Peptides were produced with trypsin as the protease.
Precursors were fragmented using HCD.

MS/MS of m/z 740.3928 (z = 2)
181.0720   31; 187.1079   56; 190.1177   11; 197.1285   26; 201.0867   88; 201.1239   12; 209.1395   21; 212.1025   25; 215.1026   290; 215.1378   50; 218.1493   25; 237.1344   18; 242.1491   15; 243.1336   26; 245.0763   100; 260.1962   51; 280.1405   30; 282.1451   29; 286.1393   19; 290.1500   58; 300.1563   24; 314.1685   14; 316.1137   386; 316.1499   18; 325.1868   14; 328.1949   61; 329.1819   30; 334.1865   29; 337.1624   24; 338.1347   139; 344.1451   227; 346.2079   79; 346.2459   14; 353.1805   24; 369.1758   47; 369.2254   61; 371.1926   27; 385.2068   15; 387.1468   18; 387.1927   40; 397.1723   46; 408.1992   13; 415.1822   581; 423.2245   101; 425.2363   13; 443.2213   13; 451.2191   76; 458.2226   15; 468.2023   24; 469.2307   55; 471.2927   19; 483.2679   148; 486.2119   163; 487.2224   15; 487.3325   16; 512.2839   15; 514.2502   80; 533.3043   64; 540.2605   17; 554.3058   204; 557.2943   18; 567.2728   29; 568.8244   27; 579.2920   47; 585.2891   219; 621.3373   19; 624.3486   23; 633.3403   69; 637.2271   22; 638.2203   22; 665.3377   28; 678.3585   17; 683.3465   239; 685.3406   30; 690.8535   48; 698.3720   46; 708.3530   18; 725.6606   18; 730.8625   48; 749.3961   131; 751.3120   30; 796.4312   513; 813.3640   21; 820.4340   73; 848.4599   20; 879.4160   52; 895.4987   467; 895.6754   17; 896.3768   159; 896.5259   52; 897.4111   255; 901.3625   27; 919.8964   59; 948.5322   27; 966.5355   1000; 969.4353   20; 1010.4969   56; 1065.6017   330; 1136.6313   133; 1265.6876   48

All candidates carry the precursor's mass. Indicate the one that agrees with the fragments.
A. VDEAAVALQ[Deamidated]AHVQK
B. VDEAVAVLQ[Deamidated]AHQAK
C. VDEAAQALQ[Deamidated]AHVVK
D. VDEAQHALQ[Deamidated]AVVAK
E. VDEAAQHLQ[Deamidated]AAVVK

Which one? B, VDEAVAVLQ[Deamidated]AHQAK. Totals of matched b and y ions: 13 for A, 20 for B, 11 for C, 12 for D and 12 for E.

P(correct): 99%
Fragment ions:
218.15 y2
346.21 y3
483.27 y4
554.31 y5
683.35 y6
796.43 y7
895.50 y8
966.54 y9
1065.60 y10
533.30 y10^2
1136.63 y11
568.82 y11^2
1265.69 y12
633.34 y12^2
690.85 y13^2
215.10 b2
344.15 b3
415.18 b4
514.25 b5
585.29 b6
201.12 y2-17
328.19 y3-18
329.18 y3-17
397.17 b4-18
567.27 b6-18
187.11 a2
316.15 a3
557.29 a6
201.09 int(EA)
215.14 int(LQ[Deamidated]-28)
242.15 int(AVA)
243.13 int(LQ[Deamidated])
245.08 int(DE)
282.15 int(EAV-18)
300.16 int(EAV)
314.17 int(LQ[Deamidated]A)
316.11 int(DEA)
337.16 int(AHQ)
371.19 int(EAVA)
408.20 int(AHQA)